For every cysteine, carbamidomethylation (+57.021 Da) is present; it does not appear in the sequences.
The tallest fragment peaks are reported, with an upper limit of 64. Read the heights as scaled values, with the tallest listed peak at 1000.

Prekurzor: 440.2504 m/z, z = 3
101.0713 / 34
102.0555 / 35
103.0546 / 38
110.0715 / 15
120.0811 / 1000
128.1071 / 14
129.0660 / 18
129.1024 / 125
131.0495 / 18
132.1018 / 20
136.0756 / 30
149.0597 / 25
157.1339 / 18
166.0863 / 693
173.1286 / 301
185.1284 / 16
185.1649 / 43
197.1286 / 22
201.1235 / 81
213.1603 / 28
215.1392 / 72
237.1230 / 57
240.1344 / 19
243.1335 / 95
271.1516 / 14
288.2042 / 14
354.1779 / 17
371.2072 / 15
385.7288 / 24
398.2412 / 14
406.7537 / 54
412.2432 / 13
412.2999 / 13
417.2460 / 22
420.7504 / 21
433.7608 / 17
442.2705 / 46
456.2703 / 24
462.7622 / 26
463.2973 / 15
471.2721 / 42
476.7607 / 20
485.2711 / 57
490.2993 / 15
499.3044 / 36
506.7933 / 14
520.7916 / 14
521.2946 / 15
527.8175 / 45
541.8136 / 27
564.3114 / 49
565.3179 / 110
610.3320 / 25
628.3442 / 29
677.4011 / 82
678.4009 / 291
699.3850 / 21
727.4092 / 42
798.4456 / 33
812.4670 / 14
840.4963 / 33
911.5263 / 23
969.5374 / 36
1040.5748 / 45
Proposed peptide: KQNKEVLELAF [0.99]
Modifications: none
Chemical formula: C60H99N15O18
Theoretical neutral mass: 1317.7293 Da
Intensity explained: 58%
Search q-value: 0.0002
Measured neutral mass: 1317.729 Da
Marked peaks: y1+ +F 166.0863 | y2+ +A 237.1230 | b3+ +KQN 371.2072 | b4+ +K 499.3044 | b5+ +E 628.3442 | b6+ +V 727.4092 | b7+ +L 840.4963 | b7++ 420.7504 | b8+ +E 969.5374 | b8++ 485.2711 | b9++ +L 541.8136 | b2-NH3+ 240.1344 | b2-H2O++ 120.0811 | b3-NH3+ 354.1779 | b5-H2O+ 610.3320 | b7-NH3++ 412.2432 | b8-NH3++ 476.7607 | internal-LA-CO 157.1339 | internal-LA 185.1284 | internal-VL-CO 185.1649 | internal-VL 213.1603 | internal-LE-CO 215.1392 | internal-LE 243.1335 | imm. Q 101.0713 | imm. E 102.0555

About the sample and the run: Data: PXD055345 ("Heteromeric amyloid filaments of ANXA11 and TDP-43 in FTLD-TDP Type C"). Sample: Homo sapiens. Conditions of this sample: material: prefrontal cortex, sarkosyl-insoluble filament extract; clinical group: FTLD-TDP type C; extract: sarkosyl-insoluble, chymotrypsin digest; fraction: 3. The proteins had been digested by chymotrypsin. Fragmentation was carried out by HCD, with Q Exactive Plus as the instrument.